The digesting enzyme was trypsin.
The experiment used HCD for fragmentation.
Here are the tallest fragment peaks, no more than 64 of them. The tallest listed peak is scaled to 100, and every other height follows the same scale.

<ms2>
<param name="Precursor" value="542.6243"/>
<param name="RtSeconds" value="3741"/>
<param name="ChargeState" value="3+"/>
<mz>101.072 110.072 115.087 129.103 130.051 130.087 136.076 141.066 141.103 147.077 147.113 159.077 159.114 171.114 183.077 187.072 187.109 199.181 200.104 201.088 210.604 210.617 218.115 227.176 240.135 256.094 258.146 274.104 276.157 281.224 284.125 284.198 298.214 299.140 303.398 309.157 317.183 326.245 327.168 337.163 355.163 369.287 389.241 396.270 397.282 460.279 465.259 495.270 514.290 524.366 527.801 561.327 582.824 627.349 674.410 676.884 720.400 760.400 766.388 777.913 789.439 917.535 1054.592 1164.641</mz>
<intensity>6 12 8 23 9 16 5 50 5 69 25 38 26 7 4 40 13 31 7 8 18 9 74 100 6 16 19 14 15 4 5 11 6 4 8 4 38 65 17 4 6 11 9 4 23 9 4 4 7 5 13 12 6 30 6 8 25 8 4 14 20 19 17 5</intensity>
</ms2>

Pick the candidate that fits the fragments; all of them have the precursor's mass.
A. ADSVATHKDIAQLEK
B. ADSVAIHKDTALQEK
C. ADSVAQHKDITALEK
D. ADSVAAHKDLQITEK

C - ADSVAQHKDITALEK.

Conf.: very strong, 99%
Identified fragments: 101.072: Imm-Q, 110.072: Imm-H, 129.103: y1-H2O+, 130.087: y1-NH3+, 147.113: y1+, 159.077: a2+, 187.072: b2+, 256.094: b3-H2O+, 258.146: y2-H2O+, 274.104: b3+, 276.157: y2+, 337.163: int. AQH, 389.241: y3+, 460.279: y4+, 465.259: int. AQHK, 527.801: y9++, 561.327: y5+, 582.824: y10-H2O++, 627.349: y11++, 674.410: y6+, 676.884: y12++, 720.400: y13++, 777.913: y14++, 789.439: y7+, 917.535: y8+, 1054.592: y9+, 1164.641: y10-H2O+